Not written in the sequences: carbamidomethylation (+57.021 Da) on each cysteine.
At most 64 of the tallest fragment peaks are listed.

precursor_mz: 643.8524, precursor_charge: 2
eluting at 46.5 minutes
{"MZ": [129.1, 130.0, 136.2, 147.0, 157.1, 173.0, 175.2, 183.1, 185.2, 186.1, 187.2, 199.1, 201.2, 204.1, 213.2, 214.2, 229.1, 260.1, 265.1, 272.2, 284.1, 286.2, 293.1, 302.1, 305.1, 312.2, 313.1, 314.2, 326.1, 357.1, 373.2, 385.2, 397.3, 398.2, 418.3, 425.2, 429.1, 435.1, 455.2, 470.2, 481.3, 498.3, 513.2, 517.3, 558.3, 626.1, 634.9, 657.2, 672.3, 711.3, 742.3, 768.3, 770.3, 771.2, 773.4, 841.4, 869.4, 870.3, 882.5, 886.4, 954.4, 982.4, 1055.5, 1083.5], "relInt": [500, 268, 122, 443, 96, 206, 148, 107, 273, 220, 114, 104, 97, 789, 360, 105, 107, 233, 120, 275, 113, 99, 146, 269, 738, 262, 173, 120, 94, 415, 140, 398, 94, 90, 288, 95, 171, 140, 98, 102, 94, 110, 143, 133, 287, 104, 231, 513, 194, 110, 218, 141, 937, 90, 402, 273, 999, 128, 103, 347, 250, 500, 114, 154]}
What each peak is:
y1 147.0
y2 204.1
y3 305.1
y4 418.3
y5 517.3
b1 199.1
b3 429.1
b4 558.3
b5 657.2
b6 770.3
b7 869.4
b8 982.4
b9 1083.5
y1-H2O 129.1
a6 742.3
a9 1055.5
a7 or y8-NH3 841.4
precursor-H2O²⁺ 634.9
b6 iso1 771.2
b7 iso1 870.3
Top hit: [+42.0106]-RDDEVIVLTGK (35%)
Neutral mass: 1285.690 Da

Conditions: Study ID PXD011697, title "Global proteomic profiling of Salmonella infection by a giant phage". Origin (species): Salmonella phage SPN3US. Conditions of this sample: material: cells; medium: M9CA medium with glucose. Digest: trypsin. Instrument = Orbitrap Fusion Lumos. Low-resolution MS/MS; allow 0.5 m/z on fragment masses.